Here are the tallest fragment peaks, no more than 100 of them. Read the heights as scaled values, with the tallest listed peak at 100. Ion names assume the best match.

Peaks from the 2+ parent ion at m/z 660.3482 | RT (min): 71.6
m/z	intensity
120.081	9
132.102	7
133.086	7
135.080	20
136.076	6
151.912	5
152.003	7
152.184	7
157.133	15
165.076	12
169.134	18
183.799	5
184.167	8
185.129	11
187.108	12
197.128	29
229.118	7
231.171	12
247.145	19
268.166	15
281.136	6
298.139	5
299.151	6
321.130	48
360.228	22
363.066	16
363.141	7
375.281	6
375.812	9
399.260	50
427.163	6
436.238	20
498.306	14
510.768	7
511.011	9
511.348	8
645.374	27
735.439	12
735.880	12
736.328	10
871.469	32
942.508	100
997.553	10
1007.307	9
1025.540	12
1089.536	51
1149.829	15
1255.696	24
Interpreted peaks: y1 132.102 | y2 231.171 | b4 498.306 | b5 645.374 | b7 871.469 | b7^2+ 436.238 | b8 942.508 | b9 1089.536 | b9-64 1025.540 | PEA internal 298.139 | imm. F 120.081
Best match: RLLDFPEAM[+15.9949]VL
P(correct): 99%
Formula: C60H98N14O17S
Precursor mass error: -10.3 ppm
Share of listed intensity explained: 37%
Bonds covered: 6 of 10
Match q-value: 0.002
Protein: Cullin-9 (CUL9, Q8IWT3)
Position in protein: 1021-1031
Stretches of unproven order: R1-D4, P6-E7

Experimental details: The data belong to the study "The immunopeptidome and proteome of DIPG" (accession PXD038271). Taxon: Homo sapiens. Immunopeptidomics of patient-derived diffuse intrinsic pontine glioma (DIPG) cell lines to find HLA class I-presented peptide targets for immunotherapy. Four HLA-A*02:01-positive cell lines were lysed and HLA complexes captured sequentially, first with the anti-HLA-A2 antibody BB7.2, then with the pan class I antibody W6/32, giving one run per antibody per line. Experimental condition: strain: SU-DIPG35; material: cultured cells; health: diffuse intrinsic pontine glioma; medium: tumor stem medium; extract: HLA-A2 peptide pull-down (BB7.2); method: Q Exactive Plus, nanoLC-MS/MS DDA. No protease was used to prepare these peptides.